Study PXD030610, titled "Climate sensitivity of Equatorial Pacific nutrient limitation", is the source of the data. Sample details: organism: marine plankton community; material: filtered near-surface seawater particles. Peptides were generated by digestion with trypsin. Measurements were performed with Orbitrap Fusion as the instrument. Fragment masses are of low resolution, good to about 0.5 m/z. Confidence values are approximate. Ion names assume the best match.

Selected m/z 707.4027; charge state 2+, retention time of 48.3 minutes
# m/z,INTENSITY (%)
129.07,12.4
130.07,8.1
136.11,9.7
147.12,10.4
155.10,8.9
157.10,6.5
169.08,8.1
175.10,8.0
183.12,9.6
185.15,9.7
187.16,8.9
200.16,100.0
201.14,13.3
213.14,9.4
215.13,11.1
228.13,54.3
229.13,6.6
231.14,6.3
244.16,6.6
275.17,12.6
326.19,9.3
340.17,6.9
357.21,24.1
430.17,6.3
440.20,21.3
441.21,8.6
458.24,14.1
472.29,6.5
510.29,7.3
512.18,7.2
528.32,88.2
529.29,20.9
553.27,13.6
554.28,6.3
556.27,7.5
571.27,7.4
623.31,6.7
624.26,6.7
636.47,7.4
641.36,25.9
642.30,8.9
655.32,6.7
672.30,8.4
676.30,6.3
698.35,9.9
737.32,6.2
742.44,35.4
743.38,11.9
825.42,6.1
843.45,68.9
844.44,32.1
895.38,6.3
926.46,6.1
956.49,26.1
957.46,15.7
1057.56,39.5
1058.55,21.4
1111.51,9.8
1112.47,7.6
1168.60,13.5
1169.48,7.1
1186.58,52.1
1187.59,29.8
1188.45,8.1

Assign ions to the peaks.
- y1 +K, 147.12
- y3 +GA, 275.17
- y6 +PGV, 528.32
- y7 +L, 641.36
- y8 +T, 742.44
- y9 +T, 843.45
- y10 +L, 956.49
- y11 +T, 1057.56
- y12 +E, 1186.58
- b2 +NI, 228.13
- b3 +E, 357.21
- b4 +T, 458.24
- b5 +L, 571.27
- b6 +T, 672.30
- y1-H2O, 129.07
- y6-H2O, 510.29
- y7-H2O, 623.31
- y9-H2O, 825.42
- b3-NH3, 340.17
- b4-H2O, 440.20
- b5-H2O, 553.27
- b6-NH3, 655.32
- a2, 200.16
- a4, 430.17
- y12-H2O or a12, 1168.60
- precursor-H2O²⁺, 698.35
- y6 iso1, 529.29
- y7 iso1, 642.30
- y8 iso1, 743.38
- y9 iso1, 844.44
- y10 iso1, 957.46
- y11 iso1, 1058.55
- y12 iso1, 1187.59

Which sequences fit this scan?
NIETLTTLPGVGAK
Estimated confidence: 0.99

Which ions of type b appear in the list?
b2, b3, b4, b5 and b6.

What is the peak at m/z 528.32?
The ion y6 accounts for m/z 528.32: the last 6 residues (PGVGAK), charge 1+.

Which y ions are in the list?
y1, y3, y6, y7, y8, y9, y10, y11 and y12.